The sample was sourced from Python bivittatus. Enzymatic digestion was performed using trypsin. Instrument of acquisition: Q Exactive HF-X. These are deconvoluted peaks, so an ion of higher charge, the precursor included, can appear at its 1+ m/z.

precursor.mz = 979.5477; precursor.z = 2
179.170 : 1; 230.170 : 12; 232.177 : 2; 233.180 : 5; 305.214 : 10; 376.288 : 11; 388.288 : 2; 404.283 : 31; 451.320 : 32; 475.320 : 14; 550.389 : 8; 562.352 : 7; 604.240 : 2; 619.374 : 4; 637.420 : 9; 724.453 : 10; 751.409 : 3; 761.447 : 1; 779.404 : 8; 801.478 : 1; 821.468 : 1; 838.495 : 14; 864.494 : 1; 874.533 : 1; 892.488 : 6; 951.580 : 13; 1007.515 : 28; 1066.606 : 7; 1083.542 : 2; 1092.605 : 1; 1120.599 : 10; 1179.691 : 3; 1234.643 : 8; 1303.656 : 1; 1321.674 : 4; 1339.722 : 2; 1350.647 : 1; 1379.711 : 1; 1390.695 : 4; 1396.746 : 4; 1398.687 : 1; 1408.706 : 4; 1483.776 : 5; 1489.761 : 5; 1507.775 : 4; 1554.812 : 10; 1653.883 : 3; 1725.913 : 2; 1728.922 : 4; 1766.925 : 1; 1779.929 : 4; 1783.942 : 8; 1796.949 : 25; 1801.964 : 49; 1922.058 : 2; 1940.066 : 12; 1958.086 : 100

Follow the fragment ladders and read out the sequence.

Precursor m/z = 979.5477, charge = 2+, neutral mass = 1957.081 Da.

Start at 19.018 (water plus a proton) and follow the y series from the C-terminus:
y1 451.320: +432.302 = K(+304.21)
y2 550.389: +99.069 = V
y3 637.420: +87.031 = S
y4 724.453: +87.033 = S
y5 838.495: +114.042 = N
y6 951.580: +113.085 = L/I
y7 1066.606: +115.026 = D
y8 1179.691: +113.085 = L/I
y9 1339.722: +160.031 = C(+57.02)
y10 1396.746: +57.024 = G
y11 1483.776: +87.030 = S
y12 1554.812: +71.036 = A
Final y -> MH+: 403.28 = V with the terminal +304.21

b series from the N-terminal end, starting value H+ (1.007):
b1 404.283: +403.276 = V with the terminal +304.21
b2 475.320: +71.037 = A
b3 562.352: +87.032 = S
b4 619.374: +57.022 = G
b5 779.404: +160.030 = C(+57.02)
b6 892.488: +113.084 = L/I
b7 1007.515: +115.027 = D
b8 1120.599: +113.084 = L/I
b9 1234.643: +114.044 = N
b10 1321.674: +87.031 = S
b11 1408.706: +87.032 = S
b12 1507.775: +99.069 = V
From the final b ion to the whole peptide (MH+ minus water): 432.30 = K(+304.21)

Spectrum assigned to [+304.2071]-VASGC[+57.0215]LDINSSVK[+304.2071] (calc. 1957.080 Da). Caveat: nothing in these steps tells L from I.

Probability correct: 99%
Assignments:
m/z 451.320: y1
m/z 550.389: y2
m/z 637.420: y3
m/z 724.453: y4
m/z 838.495: y5
m/z 951.580: y6
m/z 1066.606: y7
m/z 1179.691: y8
m/z 1339.722: y9
m/z 1396.746: y10
m/z 1483.776: y11
m/z 1554.812: y12
m/z 404.283: b1
m/z 475.320: b2
m/z 562.352: b3
m/z 619.374: b4
m/z 779.404: b5
m/z 892.488: b6
m/z 1007.515: b7
m/z 1120.599: b8
m/z 1234.643: b9
m/z 1321.674: b10
m/z 1408.706: b11
m/z 1507.775: b12
m/z 821.468: y5-NH3
m/z 1379.711: y10-NH3
m/z 1303.656: b10-H2O
m/z 1390.695: b11-H2O
m/z 1489.761: b12-H2O
m/z 376.288: a1
m/z 751.409: a5
m/z 864.494: a6
m/z 1092.605: a8
m/z 1958.086: precursor
m/z 305.214: whole tag